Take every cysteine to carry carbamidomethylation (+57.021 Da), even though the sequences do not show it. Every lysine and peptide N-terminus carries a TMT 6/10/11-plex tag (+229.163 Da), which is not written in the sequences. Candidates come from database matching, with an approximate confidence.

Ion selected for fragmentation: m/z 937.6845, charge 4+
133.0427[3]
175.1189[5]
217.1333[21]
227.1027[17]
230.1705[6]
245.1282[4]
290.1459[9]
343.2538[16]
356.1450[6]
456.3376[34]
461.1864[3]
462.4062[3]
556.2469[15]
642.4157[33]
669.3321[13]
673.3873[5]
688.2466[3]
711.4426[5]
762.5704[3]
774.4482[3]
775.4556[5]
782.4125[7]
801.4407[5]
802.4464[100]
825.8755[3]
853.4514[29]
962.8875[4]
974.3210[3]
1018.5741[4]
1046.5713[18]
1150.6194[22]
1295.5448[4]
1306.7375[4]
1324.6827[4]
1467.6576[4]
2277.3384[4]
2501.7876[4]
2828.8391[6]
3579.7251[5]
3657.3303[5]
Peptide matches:
1. IIWCPFIPEESEDCCEESSPTVALLHEDR (confidence 90%)
Elemental formula: C159[13C]4H248N39[15N]O55S3; Calculated monoisotopic mass: 3746.7105 Da; Precursor mass error: -0.4 ppm; Matched intensity: 82%; Backbone bonds with an ion: 13 of 28; Neutral mass: 3746.709 Da; Residues whose order the peaks leave open: P5-F6, I7-E17, P20-V22, H26-E27
Assignments: [(133.0427, "immonium C(cam)"), (175.1189, "y1+"), (217.1333, "int(PF-CO)"), (227.1027, "int(PE)"), (230.1705, "intact tag"), (245.1282, "int(PF)"), (290.1459, "y2+"), (343.2538, "b1+"), (356.1450, "int(PEE)"), (456.3376, "b2+"), (556.2469, "y4+"), (642.4157, "b3+"), (669.3321, "y5+"), (774.4482, "a4+"), (782.4125, "y6+"), (802.4464, "b4+"), (853.4514, "y7+"), (1018.5741, "a6+"), (1046.5713, "b6+"), (1150.6194, "y10+"), (1324.6827, "y12+")]

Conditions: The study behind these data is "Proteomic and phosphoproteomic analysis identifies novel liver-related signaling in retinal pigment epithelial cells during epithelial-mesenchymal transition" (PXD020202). The sample is from Homo sapiens. Sample details: strain: hiPSC-derived retinal pigment epithelium (from IMR-90 fibroblast iPSCs); material: cells. Proteolytic enzyme: trypsin. The instrument in this experiment was Q Exactive. The software merged each recognised isotope cluster into one peak at charge 1.